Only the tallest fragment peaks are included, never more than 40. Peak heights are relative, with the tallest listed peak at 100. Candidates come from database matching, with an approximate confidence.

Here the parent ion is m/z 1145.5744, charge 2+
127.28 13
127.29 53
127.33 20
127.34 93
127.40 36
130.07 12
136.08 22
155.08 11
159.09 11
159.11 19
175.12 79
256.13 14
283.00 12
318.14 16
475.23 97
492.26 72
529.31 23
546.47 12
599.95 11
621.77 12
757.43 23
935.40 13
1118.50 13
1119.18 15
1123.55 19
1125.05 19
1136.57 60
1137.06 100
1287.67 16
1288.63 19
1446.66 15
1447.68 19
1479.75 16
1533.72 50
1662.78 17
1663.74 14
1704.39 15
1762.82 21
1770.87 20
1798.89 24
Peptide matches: {"VSSVRVQ[Deamidated]SGTWVGYQYPGYR": "fairly high"}
Error: +7.2 ppm | Matched intensity: 60% | Organism: Homo sapiens
Labelled peaks:
127.28 13 unassigned
127.29 53 unassigned
127.33 20 unassigned
127.34 93 unassigned
127.40 36 unassigned
130.07 12 unassigned
136.08 22 immonium Y
155.08 11 internal PG
159.09 11 immonium W
159.11 19 a2
175.12 79 y1
256.13 14 b3-H2O
283.00 12 unassigned
318.14 16 internal YPG
475.23 97 y4-NH3
492.26 72 y4
529.31 23 b5
546.47 12 unassigned
599.95 11 unassigned
621.77 12 unassigned
757.43 23 b7
935.40 13 unassigned
1118.50 13 unassigned
1119.18 15 unassigned
1123.55 19 unassigned
1125.05 19 unassigned
1136.57 60 precursor-H2O++
1137.06 100 precursor-NH3++
1287.67 16 b12
1288.63 19 y10
1446.66 15 y12
1447.68 19 unassigned
1479.75 16 unassigned
1533.72 50 y13
1662.78 17 y14
1663.74 14 unassigned
1704.39 15 unassigned
1762.82 21 unassigned
1770.87 20 unassigned
1798.89 24 b16

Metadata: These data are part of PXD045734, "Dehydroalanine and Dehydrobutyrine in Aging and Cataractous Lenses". The material is from Homo sapiens. Protease used: trypsin. Fragmentation by HCD; spectra measured on Q Exactive.